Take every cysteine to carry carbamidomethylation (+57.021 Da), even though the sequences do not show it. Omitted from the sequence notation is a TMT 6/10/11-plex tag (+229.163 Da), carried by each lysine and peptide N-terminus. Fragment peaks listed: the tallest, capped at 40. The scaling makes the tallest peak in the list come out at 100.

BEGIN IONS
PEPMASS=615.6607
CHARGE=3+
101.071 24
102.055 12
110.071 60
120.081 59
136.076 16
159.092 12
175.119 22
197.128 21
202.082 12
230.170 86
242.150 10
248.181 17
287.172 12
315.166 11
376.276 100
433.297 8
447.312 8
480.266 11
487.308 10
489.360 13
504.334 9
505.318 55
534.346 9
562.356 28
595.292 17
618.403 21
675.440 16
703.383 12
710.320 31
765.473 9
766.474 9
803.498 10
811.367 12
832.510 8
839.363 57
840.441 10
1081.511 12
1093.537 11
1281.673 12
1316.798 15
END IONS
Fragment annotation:
y1 +K 376.276
y2 +E 505.318
y3 +L 618.403
y4 +F 765.473
b2 +SY 480.266
b3 +N[+0.9840] 595.292
b4 +D 710.320
b5 +E 839.363
y2-H2O 487.308
a5 811.367
LQ internal 242.150
imm Q 101.071
imm E 102.055
imm F 120.081
imm Y 136.076
intact tag 230.170
y4 isotope 766.474
ID: SYN[+0.9840]DELQFLEK (confidence 99%)
Formula: C78[13C]8H131N15[15N]2O27; Theoretical neutral mass: 1843.9609 Da; Mass error: -0.4 ppm; Share of listed intensity explained: 61%; Bond coverage: 8 of 10; Protein match: RNA-splicing ligase RtcB homolog (RTCB, Q9Y3I0); Position in protein: 4-14; Neutral mass: 1843.960 Da

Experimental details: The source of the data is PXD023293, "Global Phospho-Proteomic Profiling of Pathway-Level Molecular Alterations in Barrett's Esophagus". Derived from Homo sapiens. The sample: material: esophageal biopsy; multiplexed: Barrett's esophagus, paired adjacent normal and non-Barrett's control biopsies. The protein sample was treated with trypsin for digestion. The mass spectrometer was Q Exactive HF-X. Peaks come from MaxQuant's processed lists, in which most multiply charged fragments are given as 1+.